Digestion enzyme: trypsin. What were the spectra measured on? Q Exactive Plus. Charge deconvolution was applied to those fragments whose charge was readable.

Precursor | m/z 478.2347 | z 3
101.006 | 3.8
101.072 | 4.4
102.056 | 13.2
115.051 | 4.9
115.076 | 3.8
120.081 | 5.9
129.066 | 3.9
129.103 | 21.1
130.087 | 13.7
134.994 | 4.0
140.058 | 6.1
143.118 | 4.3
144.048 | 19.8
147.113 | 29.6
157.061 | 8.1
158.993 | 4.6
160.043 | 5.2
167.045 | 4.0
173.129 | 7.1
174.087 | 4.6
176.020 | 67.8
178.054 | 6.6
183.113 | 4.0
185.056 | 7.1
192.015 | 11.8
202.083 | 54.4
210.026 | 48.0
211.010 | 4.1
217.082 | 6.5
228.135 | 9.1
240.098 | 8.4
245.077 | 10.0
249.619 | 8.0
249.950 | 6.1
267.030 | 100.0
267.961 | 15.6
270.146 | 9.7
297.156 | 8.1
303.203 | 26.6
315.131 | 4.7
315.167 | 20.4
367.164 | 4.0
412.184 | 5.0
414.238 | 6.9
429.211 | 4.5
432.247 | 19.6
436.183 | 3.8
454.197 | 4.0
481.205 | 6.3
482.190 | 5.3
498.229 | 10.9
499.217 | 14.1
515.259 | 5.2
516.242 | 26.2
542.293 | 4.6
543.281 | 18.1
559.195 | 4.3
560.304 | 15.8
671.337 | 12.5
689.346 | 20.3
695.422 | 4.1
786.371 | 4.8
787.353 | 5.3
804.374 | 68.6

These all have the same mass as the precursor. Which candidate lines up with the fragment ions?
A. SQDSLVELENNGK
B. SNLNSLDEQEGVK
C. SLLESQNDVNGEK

B, that is, SNLNSLDEQEGVK. Matched b and y ions: 1 for A, 10 for B and 1 for C.

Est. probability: 0.99
Ions assigned: 101.072 = immonium Q; 102.056 = immonium E; 129.103 = y1-18; 130.087 = y1-17; 147.113 = y1; 174.087 = a2; 185.056 = b2-17; 202.083 = b2; 217.082 = internal-DE-28; 228.135 = internal-NL; 245.077 = internal-DE; 297.156 = b3-18; 303.203 = y3; 315.131 = internal-QEG; 315.167 = b3; 412.184 = b4-17; 414.238 = y4-18; 429.211 = b4; 432.247 = y4; 498.229 = b5-18; 499.217 = b5-17; 516.242 = b5; 542.293 = y5-18; 543.281 = y5-17; 560.304 = y5; 671.337 = y6-18; 689.346 = y6; 786.371 = y7-18; 787.353 = y7-17; 804.374 = y7